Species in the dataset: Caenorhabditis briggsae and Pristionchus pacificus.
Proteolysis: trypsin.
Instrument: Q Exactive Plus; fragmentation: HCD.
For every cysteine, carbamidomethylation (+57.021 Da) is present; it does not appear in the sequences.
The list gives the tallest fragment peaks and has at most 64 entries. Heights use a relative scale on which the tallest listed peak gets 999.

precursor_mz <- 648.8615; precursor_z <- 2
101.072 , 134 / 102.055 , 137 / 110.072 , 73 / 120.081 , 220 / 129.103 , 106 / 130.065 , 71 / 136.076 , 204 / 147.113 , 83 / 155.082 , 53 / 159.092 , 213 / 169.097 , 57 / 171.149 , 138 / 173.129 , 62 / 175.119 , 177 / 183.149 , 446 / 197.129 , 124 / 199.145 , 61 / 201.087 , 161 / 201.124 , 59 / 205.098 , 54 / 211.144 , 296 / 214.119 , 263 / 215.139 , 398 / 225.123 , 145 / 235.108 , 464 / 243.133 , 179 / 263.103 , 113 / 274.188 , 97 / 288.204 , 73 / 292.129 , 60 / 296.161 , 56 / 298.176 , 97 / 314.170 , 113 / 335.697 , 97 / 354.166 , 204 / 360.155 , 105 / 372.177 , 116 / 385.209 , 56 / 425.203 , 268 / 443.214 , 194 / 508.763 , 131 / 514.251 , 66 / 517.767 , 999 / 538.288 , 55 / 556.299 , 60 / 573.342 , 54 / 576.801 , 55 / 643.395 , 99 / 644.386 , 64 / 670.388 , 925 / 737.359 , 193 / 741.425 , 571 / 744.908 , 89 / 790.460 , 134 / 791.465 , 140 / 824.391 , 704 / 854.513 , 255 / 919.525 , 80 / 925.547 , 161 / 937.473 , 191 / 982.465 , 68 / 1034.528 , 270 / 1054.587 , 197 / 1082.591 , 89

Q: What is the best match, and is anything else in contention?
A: EIEALAPGVEIR (prob. 0.99)

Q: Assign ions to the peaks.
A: 102.055 [a1] | 175.119 [y1] | 215.139 [a2] | 225.123 [b2-H2O] | 243.133 [b2] | 288.204 [y2] | 296.161 [int. IEA-H2O] | 314.170 [int. IEA] | 335.697 [y6++] | 354.166 [b3-H2O] | 372.177 [b3] | 385.209 [int. EALA] | 425.203 [b4-H2O] | 443.214 [b4] | 538.288 [b5-H2O] | 556.299 [b5] | 670.388 [y6] | 741.425 [y7] | 854.513 [y8] | 925.547 [y9] | 1054.587 [y10]
Another precursor seems to contribute: DFPLSGYNEVR (2+), giving 263.103 [b2] | 274.188 [y2] | 360.155 [b3] | 737.359 [y6] | 824.391 [y7] | 937.473 [y8] | 1034.528 [y9]